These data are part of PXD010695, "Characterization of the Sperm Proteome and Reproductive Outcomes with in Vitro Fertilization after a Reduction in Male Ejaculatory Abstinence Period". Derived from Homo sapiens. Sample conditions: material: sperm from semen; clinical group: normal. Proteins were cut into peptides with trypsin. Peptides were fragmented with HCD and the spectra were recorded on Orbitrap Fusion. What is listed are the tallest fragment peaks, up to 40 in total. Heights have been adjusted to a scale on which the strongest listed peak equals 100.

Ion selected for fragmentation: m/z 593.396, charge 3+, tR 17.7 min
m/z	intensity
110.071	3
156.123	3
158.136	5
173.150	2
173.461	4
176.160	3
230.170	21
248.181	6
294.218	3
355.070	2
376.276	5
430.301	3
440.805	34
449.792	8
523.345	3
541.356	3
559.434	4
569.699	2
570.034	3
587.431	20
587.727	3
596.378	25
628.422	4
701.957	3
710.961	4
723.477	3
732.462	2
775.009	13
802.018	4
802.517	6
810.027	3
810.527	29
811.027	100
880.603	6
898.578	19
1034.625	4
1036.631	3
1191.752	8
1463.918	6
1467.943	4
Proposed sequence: (+229.16)-K(+229.16)PVDK(+229.16)FK(+229.16)
How sure: 0.95
Elemental formula: C73[13C]16H148N14[15N]4O18
Calculated monoisotopic mass: 1777.1637 Da
Intensity explained: 42%
Bond coverage: 4 of 6
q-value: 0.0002
Source protein: Lactotransferrin (LTF, P02788)
Annotated peaks: 440.805 y3 2+, 596.378 y6 2+, 230.170 cleaved tag, 587.431 b1, 898.578 b4, 449.792 b4 2+, 1191.752 y6, 880.603 y3, 376.276 y1, 559.434 a1, 628.422 b5 2+, 294.218 b1 2+, 523.345 y2, 701.957 b6 2+